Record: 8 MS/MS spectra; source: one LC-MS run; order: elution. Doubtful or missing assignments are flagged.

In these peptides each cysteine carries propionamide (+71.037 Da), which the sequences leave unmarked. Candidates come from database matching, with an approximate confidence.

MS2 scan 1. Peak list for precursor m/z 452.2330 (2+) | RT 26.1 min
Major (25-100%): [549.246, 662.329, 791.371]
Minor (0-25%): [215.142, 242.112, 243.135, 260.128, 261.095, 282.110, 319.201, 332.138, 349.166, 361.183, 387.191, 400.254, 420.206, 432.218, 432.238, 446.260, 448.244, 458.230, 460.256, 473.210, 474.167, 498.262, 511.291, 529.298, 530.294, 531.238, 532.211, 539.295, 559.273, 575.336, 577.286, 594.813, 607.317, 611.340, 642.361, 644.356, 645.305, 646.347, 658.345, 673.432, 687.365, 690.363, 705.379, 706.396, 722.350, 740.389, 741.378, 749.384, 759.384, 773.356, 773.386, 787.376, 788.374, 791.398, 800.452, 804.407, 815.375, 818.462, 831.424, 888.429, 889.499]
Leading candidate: no reliable match

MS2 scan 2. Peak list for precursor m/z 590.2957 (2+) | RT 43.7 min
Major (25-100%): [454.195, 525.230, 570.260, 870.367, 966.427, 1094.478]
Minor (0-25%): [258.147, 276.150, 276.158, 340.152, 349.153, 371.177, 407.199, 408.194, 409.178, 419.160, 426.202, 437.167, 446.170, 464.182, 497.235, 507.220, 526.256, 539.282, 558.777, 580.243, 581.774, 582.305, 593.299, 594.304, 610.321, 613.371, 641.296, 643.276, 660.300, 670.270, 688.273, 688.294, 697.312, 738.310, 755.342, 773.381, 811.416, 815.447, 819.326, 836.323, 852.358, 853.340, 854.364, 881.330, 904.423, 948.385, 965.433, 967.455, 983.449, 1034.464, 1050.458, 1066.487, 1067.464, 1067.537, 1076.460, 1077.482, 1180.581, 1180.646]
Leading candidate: no confident match

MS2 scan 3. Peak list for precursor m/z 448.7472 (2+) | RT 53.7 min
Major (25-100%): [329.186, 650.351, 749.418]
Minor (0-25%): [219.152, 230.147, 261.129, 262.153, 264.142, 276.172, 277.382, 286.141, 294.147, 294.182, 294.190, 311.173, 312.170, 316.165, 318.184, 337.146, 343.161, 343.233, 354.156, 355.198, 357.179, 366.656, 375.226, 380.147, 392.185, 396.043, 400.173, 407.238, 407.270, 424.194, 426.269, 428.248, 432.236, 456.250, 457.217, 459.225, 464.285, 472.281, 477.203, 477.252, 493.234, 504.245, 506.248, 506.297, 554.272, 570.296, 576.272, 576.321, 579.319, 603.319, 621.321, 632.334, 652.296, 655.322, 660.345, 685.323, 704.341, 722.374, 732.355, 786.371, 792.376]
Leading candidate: FVADGIFK (0.95)
Monoisotopic mass: 895.4804 Da | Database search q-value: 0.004 | Order not shown by the fragments: F7-K8
Peak assignments: 650.35 (y6); 749.42 (y7); 464.29 (y4); 294.18 (y2); 579.32 (y5); 343.16 (internal VADG); 632.33 (y6-18); 357.18 (internal ADGI); 276.17 (y2-18); 603.32 (b6); 318.18 (b3); 286.14 (internal VAD); 407.27 (y3); 219.15 (a2)

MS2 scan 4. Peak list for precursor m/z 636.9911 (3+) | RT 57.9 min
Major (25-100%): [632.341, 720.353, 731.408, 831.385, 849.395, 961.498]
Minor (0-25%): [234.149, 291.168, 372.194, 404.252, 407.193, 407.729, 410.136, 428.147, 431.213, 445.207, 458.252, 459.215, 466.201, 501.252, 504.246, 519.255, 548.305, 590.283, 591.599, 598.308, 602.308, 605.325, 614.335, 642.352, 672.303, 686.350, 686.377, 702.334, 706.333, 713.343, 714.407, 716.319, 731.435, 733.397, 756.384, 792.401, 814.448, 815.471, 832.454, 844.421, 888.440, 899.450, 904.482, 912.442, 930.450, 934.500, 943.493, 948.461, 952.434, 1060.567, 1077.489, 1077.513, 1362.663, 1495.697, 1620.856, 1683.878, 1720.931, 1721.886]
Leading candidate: no peptide assigned

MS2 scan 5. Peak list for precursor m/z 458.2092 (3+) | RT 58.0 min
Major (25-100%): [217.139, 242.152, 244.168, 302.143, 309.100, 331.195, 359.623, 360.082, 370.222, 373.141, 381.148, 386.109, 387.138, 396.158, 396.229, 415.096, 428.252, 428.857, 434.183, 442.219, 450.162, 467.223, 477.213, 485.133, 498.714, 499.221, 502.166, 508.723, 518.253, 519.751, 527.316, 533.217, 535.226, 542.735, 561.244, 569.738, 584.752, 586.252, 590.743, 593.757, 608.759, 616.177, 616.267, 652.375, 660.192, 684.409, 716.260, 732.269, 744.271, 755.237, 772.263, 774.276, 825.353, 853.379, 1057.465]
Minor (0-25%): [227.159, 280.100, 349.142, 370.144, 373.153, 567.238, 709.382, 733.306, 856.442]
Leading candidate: none found

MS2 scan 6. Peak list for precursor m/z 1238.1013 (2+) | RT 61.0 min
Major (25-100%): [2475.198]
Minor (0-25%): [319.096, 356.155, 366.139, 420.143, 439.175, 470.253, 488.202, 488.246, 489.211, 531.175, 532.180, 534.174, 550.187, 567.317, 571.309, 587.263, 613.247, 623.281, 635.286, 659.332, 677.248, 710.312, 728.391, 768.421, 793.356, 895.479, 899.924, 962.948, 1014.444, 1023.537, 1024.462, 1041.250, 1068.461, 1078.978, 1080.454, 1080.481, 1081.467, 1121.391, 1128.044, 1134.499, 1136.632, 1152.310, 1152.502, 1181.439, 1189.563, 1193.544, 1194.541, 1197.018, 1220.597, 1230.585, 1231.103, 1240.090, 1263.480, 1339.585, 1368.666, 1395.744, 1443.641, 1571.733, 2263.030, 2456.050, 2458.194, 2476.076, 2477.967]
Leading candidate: no reliable match

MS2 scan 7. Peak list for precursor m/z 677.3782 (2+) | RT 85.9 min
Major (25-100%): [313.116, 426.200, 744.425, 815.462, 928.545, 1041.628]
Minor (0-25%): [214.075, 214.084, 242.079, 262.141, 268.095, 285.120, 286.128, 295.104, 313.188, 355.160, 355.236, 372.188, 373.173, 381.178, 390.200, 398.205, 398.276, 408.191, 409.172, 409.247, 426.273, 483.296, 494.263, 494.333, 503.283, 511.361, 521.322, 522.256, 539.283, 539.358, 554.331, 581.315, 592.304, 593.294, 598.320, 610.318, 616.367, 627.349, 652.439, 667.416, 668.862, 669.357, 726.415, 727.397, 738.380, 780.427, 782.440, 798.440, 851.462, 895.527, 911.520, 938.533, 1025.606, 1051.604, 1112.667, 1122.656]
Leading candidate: no peptide assigned

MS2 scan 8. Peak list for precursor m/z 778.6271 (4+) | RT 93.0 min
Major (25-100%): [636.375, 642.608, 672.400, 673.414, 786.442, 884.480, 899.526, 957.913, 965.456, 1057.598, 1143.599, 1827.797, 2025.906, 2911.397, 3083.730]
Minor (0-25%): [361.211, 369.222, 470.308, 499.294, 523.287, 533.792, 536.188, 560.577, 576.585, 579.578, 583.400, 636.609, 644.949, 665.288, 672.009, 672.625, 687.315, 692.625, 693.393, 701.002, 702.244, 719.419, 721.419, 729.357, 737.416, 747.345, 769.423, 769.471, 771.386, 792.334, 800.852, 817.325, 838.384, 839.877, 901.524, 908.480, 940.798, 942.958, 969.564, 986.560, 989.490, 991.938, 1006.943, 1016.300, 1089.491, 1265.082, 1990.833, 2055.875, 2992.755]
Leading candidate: unassigned

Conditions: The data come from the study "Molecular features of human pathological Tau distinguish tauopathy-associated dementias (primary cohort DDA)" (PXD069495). The sample was sourced from Homo sapiens. Sample conditions: material: cerebral cortex; clinical group: chronic traumatic encephalopathy; extract: sarkosyl-insoluble fraction. Peptides were produced with trypsin as the protease. Tandem mass spectra were obtained on timsTOF Pro.